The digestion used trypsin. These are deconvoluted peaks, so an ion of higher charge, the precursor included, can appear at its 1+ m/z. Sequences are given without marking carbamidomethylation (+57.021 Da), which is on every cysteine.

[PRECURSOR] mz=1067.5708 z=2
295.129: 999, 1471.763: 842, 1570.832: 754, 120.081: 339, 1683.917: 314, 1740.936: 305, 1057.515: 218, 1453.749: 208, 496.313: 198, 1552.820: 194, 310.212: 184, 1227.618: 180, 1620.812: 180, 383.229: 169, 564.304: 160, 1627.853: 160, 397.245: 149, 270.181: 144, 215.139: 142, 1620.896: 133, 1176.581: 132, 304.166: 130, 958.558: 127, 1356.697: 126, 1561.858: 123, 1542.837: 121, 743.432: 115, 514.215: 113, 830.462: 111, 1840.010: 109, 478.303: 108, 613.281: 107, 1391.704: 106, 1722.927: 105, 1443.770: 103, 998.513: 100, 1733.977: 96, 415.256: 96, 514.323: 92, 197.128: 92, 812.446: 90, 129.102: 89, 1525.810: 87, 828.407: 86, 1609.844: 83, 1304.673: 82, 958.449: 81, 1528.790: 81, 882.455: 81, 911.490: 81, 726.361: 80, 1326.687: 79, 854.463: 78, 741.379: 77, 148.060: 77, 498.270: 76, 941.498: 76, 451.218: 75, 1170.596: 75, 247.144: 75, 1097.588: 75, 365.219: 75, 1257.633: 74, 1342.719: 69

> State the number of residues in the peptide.
Residue count: 20.

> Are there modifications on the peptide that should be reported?
No, none.

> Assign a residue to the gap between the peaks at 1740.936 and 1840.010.
Gap 99.074: valine (V), residue mass 99.068.

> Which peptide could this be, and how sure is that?
ITLSVTQSKPETGEVIGVFE
Reliability: 99%

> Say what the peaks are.
F immonium = 120.081; y1 = 148.060; b2-H2O = 197.128; b2 = 215.139; internal VF = 247.144; internal VIG = 270.181; y2 = 295.129; internal GVF = 304.166; b3-H2O = 310.212; b4-H2O = 397.245; b4 = 415.256; y4 = 451.218; b5-H2O = 496.313; internal PETGE = 514.215; b5 = 514.323; y5 = 564.304; internal PETGEV = 613.281; b7 = 743.432; b8-H2O = 812.446; b8 = 830.462; b9 = 958.558; y11 = 1176.581; y12 = 1304.673; b13 = 1342.719; y13 = 1391.704; a14 = 1443.770; b14-H2O = 1453.749; b14 = 1471.763; a15 = 1542.837; b15-H2O = 1552.820; b15 = 1570.832; y15 = 1620.812; b16 = 1683.917; b17-H2O = 1722.927; b17 = 1740.936; b18 = 1840.010

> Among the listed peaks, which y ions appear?
y1, y2, y4, y5, y11, y12, y13 and y15.

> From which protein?
Oxygen-evolving enhancer protein 1, chloroplastic (PSBO, Q40459, Nicotiana tabacum), residues 285 to 304; number of other genes with the same peptide: 4.